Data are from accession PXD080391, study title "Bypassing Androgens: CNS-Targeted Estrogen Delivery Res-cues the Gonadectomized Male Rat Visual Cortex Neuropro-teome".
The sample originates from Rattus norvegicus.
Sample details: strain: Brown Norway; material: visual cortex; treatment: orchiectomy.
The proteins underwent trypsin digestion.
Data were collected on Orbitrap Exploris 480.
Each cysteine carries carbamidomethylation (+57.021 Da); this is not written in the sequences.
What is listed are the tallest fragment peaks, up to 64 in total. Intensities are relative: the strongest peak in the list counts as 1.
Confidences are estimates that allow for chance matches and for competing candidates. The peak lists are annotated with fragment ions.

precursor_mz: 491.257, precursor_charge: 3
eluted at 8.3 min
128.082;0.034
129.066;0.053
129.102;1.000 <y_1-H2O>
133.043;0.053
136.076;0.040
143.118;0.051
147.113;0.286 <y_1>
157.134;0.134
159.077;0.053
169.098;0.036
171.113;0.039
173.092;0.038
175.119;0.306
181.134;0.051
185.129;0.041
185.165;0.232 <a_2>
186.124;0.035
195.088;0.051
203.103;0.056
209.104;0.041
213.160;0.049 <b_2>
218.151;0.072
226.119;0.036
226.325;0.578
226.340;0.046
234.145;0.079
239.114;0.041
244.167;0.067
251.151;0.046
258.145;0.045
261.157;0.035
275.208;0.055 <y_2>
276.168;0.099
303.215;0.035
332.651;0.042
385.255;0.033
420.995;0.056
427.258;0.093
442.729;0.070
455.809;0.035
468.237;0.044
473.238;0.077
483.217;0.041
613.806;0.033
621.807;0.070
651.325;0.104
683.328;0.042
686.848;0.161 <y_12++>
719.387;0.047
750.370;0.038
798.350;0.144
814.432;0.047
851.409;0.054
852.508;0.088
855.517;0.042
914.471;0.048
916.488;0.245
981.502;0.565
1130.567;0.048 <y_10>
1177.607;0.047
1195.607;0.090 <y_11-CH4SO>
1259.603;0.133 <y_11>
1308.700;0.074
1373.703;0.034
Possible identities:
1) VLEGHAEKDAM(+15.99)KK (high, 90%)
Mods: oxidation on M11; Chemical formula: C62H106N18O21S; Intensity explained: 31%; Bonds covered: 5 of 12; Order not shown by the fragments: G4-M11